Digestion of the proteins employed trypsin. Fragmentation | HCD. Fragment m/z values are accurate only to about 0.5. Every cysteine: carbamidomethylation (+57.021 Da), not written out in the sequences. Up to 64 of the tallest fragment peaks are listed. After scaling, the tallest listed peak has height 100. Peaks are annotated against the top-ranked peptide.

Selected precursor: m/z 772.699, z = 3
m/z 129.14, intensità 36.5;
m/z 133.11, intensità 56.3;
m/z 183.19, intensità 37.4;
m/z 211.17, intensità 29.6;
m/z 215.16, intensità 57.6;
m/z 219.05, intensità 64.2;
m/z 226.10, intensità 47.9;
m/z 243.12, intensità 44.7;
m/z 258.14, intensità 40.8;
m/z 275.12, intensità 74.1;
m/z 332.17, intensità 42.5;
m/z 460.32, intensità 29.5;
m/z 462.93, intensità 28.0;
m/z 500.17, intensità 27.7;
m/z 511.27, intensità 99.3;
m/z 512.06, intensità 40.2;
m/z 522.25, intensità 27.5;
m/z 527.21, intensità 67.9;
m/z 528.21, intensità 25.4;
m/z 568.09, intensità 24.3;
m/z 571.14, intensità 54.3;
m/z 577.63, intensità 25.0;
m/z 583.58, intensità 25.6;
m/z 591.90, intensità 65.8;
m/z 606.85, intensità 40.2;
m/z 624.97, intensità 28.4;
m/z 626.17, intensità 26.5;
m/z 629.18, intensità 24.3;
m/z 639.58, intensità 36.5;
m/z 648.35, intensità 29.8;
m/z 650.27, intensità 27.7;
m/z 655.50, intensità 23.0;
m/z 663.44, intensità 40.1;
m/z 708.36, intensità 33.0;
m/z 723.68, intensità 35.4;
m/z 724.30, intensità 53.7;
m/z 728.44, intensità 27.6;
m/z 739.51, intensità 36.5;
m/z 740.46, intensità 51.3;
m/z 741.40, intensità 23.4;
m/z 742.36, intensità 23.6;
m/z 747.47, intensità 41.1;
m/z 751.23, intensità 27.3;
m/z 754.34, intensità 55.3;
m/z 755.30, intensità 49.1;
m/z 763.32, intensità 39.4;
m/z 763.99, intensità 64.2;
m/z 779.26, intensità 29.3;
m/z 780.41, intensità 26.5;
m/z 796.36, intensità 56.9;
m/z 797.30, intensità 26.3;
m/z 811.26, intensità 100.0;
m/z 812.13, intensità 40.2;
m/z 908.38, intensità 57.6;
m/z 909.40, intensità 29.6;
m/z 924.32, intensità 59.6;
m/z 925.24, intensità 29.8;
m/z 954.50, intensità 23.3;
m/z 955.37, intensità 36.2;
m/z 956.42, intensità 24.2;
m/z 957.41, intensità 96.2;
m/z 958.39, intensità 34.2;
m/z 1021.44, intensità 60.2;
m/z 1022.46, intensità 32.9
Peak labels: 275.12 b3, 462.93 b9++ or y8++, 500.17 b5, 522.25 y4, 527.21 b10++, 568.09 y10++, 571.14 b6, 591.90 b11++, 648.35 b12++, 650.27 b7-H2O, 724.30 y6, 779.26 b8-NH3, 796.36 b8, 797.30 b8 iso1, 811.26 y7, 812.13 y7 iso1, 924.32 y8 or b9, 1021.44 y9, 1022.46 y9 iso1
Putative peptide: GGCPKAPQQEELPLSSDM[+15.9949]VEK - confident, 99%
Modified residues: oxidation on M18 | Molecular formula: C96H158N26O36S2 | Bonds covered: 10 of 20 | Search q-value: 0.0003